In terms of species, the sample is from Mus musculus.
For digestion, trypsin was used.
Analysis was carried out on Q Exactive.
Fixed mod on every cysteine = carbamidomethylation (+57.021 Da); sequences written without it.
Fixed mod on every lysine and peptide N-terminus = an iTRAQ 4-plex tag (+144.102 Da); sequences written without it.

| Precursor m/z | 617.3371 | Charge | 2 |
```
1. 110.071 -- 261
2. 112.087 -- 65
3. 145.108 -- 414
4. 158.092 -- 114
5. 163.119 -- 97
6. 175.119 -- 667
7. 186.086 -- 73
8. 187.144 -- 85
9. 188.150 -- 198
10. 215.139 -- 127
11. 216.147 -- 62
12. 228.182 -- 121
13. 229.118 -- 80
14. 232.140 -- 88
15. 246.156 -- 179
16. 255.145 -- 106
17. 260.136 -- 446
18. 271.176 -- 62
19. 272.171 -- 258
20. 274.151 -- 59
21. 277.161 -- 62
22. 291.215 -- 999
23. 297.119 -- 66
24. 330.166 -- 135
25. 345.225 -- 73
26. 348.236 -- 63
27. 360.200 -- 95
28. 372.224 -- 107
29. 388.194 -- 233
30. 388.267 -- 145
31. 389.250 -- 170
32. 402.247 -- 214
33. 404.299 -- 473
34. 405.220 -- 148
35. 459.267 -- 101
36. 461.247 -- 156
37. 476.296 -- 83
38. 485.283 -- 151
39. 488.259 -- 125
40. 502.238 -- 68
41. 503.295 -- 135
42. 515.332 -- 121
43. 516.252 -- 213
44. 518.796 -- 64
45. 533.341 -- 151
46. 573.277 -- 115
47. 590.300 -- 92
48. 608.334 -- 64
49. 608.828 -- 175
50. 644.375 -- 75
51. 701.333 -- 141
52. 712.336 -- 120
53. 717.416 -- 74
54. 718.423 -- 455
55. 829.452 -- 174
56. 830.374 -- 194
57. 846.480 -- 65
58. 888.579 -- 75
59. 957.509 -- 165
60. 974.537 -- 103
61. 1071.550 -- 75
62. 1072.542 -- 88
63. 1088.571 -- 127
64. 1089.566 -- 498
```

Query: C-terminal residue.
Lysine, i.e. K.

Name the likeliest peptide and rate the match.
1) DQQGQELK [99%]

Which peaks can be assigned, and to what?
291.215	y1
404.299	y2
718.423	y5
260.136	b1
145.108	whole tag
388.194	b2
516.252	b3
830.374	b6
608.828	parent-NH3++
829.452	y6-NH3
957.509	y7-NH3
533.341	y3
701.333	b5
488.259	a3
515.332	y3-H2O
573.277	b4
158.092	internal QG-CO
974.537	y7
360.200	a2
232.140	a1
644.375	y4-NH3
186.086	internal QG
846.480	y6
608.334	parent-H2O++

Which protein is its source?
Oxidation resistance protein 1 (Oxr1, Q4KMM3), residues 478 to 485.

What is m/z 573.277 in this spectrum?
The peak at m/z 573.277 belongs to b4, i.e. the first 4 residues (DQQG), charge 1+.